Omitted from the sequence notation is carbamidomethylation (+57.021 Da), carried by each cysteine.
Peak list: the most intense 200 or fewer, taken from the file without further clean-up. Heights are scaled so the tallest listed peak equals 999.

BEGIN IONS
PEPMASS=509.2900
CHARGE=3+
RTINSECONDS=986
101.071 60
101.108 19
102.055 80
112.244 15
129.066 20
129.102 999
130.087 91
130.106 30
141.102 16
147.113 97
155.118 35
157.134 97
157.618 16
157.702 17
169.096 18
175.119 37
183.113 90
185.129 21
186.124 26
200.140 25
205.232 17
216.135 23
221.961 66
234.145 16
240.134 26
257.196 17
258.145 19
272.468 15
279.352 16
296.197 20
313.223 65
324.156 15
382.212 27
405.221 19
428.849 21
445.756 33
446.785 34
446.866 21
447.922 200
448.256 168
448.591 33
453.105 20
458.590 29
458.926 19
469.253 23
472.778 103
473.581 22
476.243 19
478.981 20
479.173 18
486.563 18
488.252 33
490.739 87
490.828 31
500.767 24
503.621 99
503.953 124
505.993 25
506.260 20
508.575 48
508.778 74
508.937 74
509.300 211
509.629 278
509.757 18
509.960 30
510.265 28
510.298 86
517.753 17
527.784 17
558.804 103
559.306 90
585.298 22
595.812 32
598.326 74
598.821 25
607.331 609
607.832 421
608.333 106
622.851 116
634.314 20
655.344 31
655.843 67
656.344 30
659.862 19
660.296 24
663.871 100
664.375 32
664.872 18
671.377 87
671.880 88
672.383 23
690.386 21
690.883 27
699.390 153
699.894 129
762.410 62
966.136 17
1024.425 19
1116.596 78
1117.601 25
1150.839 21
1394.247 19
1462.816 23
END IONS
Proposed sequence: KALPPEKKQNTGSK (90%)
Mods: none
Formula: C66H116N20O21
Matched intensity: 57%
Bonds covered: 10 of 13
Order not shown by the fragments: P5-E6, N10-G12
Fragment ions: imm Q at 101.07; a1+ at 101.11; imm E at 102.06; y1-H2O+ at 129.10; y1-NH3+ at 130.09; y1-H2O+ M+1 at 130.11; y1+ at 147.11; b2-NH3+ at 183.11; b2+ at 200.14; y2-H2O+ at 216.14; y2+ at 234.15; b3-NH3+ at 296.20; b3+ at 313.22; internal PPE at 324.16; y11+++ at 405.22; y8++ at 445.76; b8++ at 446.79; parent-NH3+++ at 503.62; parent-NH3+++ M+1 at 503.95; y5+ at 506.26; y10++ at 558.80; y10++ M+1 at 559.31; y11-H2O++ at 598.33; y11++ at 607.33; y11++ M+1 at 607.83; y11++ M+2 at 608.33; y6+ at 634.31; y12++ at 663.87; y12++ M+1 at 664.38; y12++ M+2 at 664.87; b13++ at 690.39; y13-NH3++ at 690.88; y13++ at 699.39; y13++ M+1 at 699.89; y7+ at 762.41; y10+ at 1116.60; y10+ M+1 at 1117.60

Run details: The sample material stems from Homo sapiens. Recorded for this sample: strain: K562; material: nuclear fraction; extract: total protein; method: nanoLC-MS/MS Q Exactive Plus, data-dependent. Enzyme: trypsin. Fragmentation type: HCD.